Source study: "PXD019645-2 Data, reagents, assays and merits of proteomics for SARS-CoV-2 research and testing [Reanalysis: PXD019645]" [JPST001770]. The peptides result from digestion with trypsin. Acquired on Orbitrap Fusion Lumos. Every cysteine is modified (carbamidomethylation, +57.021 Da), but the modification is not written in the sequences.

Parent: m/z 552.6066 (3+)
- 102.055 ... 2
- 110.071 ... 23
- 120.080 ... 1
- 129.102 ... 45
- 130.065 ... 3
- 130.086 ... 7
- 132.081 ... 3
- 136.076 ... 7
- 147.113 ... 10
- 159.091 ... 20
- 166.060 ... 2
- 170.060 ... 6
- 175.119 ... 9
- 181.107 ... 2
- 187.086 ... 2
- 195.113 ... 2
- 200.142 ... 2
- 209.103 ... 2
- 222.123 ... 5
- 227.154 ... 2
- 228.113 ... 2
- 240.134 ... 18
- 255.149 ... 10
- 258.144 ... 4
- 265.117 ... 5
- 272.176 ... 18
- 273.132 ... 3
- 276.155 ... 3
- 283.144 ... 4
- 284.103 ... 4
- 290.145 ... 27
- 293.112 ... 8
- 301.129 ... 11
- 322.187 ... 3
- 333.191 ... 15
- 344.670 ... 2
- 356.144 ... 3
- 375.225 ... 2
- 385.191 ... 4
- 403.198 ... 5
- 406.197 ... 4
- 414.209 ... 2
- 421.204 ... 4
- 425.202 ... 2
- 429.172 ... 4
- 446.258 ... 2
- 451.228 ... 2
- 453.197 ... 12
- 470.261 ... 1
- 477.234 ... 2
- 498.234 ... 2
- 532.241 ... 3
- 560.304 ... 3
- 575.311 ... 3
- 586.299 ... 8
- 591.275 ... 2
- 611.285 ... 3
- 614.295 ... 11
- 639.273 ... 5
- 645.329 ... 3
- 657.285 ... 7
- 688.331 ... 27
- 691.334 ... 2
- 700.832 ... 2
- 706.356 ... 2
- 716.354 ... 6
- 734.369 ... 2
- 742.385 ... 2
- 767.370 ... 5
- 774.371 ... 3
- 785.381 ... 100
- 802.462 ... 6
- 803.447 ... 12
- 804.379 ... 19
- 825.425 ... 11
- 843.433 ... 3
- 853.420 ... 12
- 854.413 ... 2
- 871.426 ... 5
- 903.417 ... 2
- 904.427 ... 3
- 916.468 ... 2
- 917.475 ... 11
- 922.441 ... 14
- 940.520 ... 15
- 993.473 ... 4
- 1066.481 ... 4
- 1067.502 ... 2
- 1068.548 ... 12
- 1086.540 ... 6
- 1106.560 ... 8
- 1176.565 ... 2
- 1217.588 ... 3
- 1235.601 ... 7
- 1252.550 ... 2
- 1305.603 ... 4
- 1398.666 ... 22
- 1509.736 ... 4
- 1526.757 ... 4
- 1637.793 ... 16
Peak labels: 147.113 [y1], 333.191 [y2], 591.275 [y4], 688.331 [y5], 344.670 [y5²⁺], 785.381 [y6], 922.441 [y7], 993.473 [y8], 1106.560 [y9], 1235.601 [y10], 1398.666 [y11], 1526.757 [y12], 258.144 [b2], 421.204 [b3], 734.369 [b6], 871.426 [b7], 129.102 [y1-H2O], 130.086 [y1-NH3], 767.370 [y6-H2O], 904.427 [y7-H2O], 1217.588 [y10-H2O], 1509.736 [y12-NH3], 240.134 [b2-H2O], 403.198 [b3-H2O], 532.241 [b4-H2O], 716.354 [b6-H2O], 853.420 [b7-H2O], 1176.565 [b10-H2O], 1305.603 [b11-H2O], 102.055 [a1], 843.433 [a7], 181.107 [int AH-CO], 195.113 [int PP], 209.103 [int AH], 265.117 [int YE-CO], 293.112 [int YE], 322.187 [int LAH], 356.144 [int PEE], 406.197 [int YEL], 451.228 [int ELAH], 453.197 [int PPEE], 477.234 [int YELA], 639.273 [int PPEEW], 110.071 [imm. H], 136.076 [imm. Y], 159.091 [imm. W]
Candidate: EKYELAHPPEEWK
Posterior probability: 99%
Formula: C77H110N18O23 | Calculated mass: 1654.7991 Da | Share of listed intensity explained: 59% | Bond coverage: 11 of 12 | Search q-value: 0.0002 | Order not fixed by the main ion series: none